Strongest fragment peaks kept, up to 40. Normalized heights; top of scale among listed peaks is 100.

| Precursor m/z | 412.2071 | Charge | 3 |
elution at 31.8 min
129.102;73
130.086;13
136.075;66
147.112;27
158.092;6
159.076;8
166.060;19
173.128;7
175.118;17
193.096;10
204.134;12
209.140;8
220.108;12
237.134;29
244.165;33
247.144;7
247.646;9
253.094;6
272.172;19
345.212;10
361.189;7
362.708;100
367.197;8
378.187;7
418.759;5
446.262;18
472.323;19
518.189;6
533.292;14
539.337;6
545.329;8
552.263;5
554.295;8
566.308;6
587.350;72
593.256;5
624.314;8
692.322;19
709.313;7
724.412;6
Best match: KVYYENAYGK [0.90]
Modified residues: none
Elemental formula: C58H83N13O17
Precursor error: -2.8 ppm
Intensity explained: 29%
Cleavages seen: 4 of 9
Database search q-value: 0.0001
Residues whose order the peaks leave open: K1-Y4, E5-A7
Fragment assignments: [(129.102, "y1-H2O"), (130.086, "y1-NH3"), (136.075, "Y immonium"), (147.112, "y1"), (204.134, "y2"), (367.197, "y3"), (554.295, "b4")]
Probable co-eluting peptide: VKGEYDVTTPK (3+, m/z 412.89): y2 244.165, y3 345.212, y4 446.262, y5 545.329, b6 692.322

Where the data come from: Sample source (organism): Cricetulus griseus. Experimental condition: strain: CHO-K1 (monoclonal antibody producing); material: cells; medium: SFM-II; treatment: temperature shift to 31 °C. Peptides were generated by digestion with trypsin. Fragmentation was carried out by HCD, with Orbitrap Eclipse as the instrument.